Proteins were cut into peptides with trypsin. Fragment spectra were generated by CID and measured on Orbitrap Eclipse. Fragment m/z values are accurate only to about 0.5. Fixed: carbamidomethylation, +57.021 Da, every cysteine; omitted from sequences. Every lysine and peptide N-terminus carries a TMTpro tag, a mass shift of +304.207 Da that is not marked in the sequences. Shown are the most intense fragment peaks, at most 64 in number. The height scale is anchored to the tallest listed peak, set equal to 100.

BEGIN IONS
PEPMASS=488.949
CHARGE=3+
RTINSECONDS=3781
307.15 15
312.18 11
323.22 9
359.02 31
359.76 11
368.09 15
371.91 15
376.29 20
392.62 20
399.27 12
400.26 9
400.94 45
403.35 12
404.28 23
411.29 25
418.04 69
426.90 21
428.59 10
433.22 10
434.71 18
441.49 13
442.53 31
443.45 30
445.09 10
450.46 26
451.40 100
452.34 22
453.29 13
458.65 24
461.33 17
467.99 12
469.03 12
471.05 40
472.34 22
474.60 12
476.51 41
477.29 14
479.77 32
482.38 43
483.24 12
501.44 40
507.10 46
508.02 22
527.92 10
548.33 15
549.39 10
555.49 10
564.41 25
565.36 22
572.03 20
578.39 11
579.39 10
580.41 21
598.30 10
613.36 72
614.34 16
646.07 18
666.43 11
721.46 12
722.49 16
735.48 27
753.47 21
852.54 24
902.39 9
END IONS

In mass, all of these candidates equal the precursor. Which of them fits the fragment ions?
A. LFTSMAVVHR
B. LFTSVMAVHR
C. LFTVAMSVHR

B, which is LFTSVMAVHR. Count the b and y ions that match: 9 for A, 13 for B and 8 for C.

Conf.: near certain, 99%
Labelled peaks: y5++ at 307.15; y2 at 312.18; y3 at 411.29; b5-H2O++ at 418.04; b5++ at 426.90; y4 at 482.38; y4 M+1 at 483.24; b7++ at 527.92; y5 at 613.36; y5 M+1 at 614.34; b9++ at 646.07; b3 at 666.43; b4-H2O at 735.48; b4 at 753.47; b5 at 852.54